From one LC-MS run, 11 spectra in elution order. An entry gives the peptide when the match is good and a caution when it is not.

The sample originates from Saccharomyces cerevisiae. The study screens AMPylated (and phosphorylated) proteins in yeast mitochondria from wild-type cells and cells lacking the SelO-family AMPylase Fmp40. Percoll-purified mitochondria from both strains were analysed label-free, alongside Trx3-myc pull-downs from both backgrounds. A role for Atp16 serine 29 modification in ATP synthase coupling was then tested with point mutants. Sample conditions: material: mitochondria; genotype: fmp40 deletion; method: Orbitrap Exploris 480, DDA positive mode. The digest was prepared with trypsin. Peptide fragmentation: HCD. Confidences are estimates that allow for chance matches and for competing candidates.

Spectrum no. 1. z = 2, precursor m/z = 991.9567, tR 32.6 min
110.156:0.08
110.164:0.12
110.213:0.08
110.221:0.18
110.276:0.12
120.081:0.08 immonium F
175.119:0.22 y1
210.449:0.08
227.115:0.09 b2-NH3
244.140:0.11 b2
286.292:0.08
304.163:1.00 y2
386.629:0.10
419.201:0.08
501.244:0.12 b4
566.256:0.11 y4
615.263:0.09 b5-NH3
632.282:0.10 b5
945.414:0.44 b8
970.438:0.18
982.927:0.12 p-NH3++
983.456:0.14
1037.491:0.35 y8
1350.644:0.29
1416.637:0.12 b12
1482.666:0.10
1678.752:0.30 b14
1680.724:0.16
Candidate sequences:
#1 SRQEMPTDQTIEFDER isolated at M+1	0.90
Theoretical neutral mass: 1980.8847 Da
Taxon: Saccharomyces cerevisiae
Observed mass: 1981.899 Da (M+1 peak)
Residues the ladder does not order: S1-R2, Q3-E4, P6-D8, Q9-E12, F13-D14

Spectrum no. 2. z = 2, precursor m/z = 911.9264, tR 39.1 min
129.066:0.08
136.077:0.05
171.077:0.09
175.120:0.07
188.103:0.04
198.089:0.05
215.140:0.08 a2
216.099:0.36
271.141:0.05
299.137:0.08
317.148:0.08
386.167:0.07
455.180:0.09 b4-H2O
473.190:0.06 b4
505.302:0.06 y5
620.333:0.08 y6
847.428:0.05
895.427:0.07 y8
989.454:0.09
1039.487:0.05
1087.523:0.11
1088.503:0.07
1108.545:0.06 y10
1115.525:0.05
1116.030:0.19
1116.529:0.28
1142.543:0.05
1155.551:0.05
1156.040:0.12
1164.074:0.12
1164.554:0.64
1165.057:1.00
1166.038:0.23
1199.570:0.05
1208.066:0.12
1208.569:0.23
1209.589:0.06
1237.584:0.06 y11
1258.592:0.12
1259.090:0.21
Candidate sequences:
#1 EIDDLENVM(ox)QN(deam)GLSTK	0.90
Theoretical neutral mass: 1821.8302 Da
Taxon: Saccharomyces cerevisiae
Observed mass: 1821.838 Da
Residues the ladder does not order: E1-D4, N7-V8, M9-Q10, G12-K16

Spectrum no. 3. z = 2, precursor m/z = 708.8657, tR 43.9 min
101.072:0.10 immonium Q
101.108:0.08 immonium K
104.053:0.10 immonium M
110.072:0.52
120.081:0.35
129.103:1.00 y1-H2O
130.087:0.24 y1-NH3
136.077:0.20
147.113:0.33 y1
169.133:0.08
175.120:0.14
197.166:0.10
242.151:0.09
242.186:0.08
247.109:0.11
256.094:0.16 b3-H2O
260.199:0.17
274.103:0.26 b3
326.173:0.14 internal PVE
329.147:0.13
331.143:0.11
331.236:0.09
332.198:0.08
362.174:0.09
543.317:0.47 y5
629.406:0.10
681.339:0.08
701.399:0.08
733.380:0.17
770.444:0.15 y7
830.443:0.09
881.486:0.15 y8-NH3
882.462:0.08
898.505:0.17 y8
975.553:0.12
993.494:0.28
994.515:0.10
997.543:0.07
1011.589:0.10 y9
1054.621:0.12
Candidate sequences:
#1 GTDMIQNLPVEAK isolated at M+1	0.99
Theoretical neutral mass: 1414.7126 Da
Taxon: Saccharomyces cerevisiae
Observed mass: 1415.717 Da (M+1 peak)
Residues the ladder does not order: G1-D3, N7-L8, P9-A12

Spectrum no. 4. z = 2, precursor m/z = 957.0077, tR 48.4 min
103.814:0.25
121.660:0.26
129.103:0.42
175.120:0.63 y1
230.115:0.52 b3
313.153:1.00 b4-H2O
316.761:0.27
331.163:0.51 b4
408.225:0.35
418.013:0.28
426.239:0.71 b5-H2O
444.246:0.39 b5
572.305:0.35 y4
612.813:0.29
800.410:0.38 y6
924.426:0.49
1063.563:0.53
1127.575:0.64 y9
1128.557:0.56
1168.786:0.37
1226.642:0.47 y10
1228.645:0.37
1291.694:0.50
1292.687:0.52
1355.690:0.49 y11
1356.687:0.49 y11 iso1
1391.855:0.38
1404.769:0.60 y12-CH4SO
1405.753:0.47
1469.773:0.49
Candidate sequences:
#1 SAATILEVNNVEVIM(ox)HR isolated at M+1	0.98
Theoretical neutral mass: 1910.9884 Da
Taxon: Saccharomyces cerevisiae
Observed mass: 1912.001 Da (M+1 peak)
Residues the ladder does not order: S1-A3, N9-V11, E12-V13, I14-H16

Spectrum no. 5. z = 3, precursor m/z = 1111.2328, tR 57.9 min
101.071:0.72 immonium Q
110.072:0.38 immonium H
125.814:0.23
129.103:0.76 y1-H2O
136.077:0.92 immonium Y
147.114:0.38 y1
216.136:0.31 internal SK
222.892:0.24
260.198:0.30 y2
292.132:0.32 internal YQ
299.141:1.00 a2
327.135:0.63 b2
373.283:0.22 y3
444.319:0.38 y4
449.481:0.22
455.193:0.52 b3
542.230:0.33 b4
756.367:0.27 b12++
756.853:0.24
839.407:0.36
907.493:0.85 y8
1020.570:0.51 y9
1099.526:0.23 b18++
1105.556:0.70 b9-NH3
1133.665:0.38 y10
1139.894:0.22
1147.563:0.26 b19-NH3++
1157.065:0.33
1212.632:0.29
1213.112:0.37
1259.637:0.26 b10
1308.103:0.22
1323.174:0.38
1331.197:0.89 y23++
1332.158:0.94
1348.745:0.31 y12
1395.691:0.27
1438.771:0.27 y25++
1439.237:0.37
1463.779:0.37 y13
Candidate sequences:
#1 YYQSKPLIEHHDINEDNTLLGNYEALIK isolated at M+1	0.99
Theoretical neutral mass: 3329.6568 Da
Taxon: Saccharomyces cerevisiae
Observed mass: 3330.677 Da (M+1 peak)
Residues the ladder does not order: P6-H10, H11-D12, I13-E15, N17-T18, G21-E24

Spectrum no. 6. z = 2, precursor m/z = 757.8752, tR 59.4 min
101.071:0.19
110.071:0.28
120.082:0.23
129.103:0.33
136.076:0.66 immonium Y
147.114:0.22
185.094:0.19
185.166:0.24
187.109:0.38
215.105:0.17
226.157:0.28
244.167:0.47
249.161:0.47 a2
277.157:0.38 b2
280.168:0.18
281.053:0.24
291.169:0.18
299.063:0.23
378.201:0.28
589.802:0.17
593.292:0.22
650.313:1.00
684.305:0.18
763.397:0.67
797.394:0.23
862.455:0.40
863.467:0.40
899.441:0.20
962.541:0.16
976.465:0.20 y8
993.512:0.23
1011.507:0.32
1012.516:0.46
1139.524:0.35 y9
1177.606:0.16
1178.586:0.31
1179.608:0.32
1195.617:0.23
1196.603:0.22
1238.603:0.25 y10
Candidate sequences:
#1 YLVYN(deam)DLDTLER	0.45
#2 none of these	0.55
Observed mass: 1513.736 Da

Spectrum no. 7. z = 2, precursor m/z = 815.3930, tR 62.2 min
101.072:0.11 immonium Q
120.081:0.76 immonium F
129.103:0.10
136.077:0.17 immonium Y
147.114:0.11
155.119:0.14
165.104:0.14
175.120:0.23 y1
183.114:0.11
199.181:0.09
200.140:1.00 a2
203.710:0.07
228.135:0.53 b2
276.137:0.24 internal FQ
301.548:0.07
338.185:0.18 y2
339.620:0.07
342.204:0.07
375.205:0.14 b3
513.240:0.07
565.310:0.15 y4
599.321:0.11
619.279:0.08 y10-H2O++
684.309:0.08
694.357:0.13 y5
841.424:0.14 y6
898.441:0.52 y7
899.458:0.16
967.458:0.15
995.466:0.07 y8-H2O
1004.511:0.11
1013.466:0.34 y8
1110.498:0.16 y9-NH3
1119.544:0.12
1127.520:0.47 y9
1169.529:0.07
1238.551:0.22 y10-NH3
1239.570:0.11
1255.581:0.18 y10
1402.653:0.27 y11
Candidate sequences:
#1 NIFQNN(deam)GFENIYR	0.99
Theoretical neutral mass: 1628.7583 Da
Taxon: Saccharomyces cerevisiae
Observed mass: 1628.771 Da
Residues the ladder does not order: N1-I2, N10-I11

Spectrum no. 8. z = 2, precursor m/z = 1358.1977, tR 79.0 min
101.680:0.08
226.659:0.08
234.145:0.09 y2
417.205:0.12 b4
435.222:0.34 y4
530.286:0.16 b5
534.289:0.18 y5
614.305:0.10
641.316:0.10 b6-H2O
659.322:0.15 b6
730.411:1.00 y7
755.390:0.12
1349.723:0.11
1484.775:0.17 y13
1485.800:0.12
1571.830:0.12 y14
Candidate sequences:
#1 SSLEIELEELSPEKDWVPVVSNSK isolated at M+1	0.90
Theoretical neutral mass: 2713.3698 Da
Taxon: Saccharomyces cerevisiae
Observed mass: 2714.381 Da (M+1 peak)
Residues the ladder does not order: S1-E4, L7-L10, P12-V17, P18-V19, S21-N22, S23-K24

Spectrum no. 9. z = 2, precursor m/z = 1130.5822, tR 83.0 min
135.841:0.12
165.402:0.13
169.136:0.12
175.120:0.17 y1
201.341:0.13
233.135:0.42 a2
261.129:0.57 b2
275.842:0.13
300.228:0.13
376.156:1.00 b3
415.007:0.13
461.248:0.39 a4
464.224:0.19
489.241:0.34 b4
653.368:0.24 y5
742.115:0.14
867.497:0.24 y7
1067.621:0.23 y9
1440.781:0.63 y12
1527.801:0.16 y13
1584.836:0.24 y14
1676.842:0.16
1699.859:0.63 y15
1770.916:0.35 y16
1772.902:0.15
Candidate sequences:
#1 M(ox)IDIAN(deam)GSPFETVTLTTLYR isolated at M+1	0.65
#2 M(ox)IDIANGSPFETVTLTTLYR isolated at M+2	0.25
Either deamidation, or the instrument picked a heavier isotope.
Taxon: Saccharomyces cerevisiae
Observed mass: 2259.150 Da (M+1 peak)

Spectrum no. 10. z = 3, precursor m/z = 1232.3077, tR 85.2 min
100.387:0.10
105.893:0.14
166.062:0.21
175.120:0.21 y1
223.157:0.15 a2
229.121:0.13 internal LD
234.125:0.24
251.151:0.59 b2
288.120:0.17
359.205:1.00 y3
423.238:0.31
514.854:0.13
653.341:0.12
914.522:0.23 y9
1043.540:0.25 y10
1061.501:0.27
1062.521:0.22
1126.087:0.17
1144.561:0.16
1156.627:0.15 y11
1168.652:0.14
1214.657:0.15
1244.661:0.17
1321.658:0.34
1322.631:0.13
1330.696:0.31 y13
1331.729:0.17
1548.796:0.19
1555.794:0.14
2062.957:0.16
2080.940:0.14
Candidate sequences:
#1 LHPLAGLDKGVEYLDLEEEQLSSLEGSQGLIPSR isolated at M+2	0.30
#2 LHPLAGLDKGVEYLDLEEEQ(deam)LSSLEGSQGLIPSR isolated at M+1	0.30
#3 none of these	0.40
Either deamidation, or the instrument picked a heavier isotope.
Observed mass: 3693.901 Da (M+2 peak)

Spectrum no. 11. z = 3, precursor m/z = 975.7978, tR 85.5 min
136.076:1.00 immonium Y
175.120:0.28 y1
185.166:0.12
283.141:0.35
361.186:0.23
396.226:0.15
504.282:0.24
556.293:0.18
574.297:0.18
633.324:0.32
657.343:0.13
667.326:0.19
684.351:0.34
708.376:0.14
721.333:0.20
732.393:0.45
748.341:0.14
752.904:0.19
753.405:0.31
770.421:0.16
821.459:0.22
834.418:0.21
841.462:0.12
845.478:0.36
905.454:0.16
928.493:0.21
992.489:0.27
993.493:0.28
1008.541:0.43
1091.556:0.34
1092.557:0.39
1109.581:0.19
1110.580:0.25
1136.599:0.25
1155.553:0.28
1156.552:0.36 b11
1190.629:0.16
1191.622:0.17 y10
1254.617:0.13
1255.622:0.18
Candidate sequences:
#1 SPSTPIM(ox)PSQNSNNSSSTSAIRPNNYR isolated at M+2	0.30
#2 none of these	0.70
Observed mass: 2924.372 Da (M+2 peak)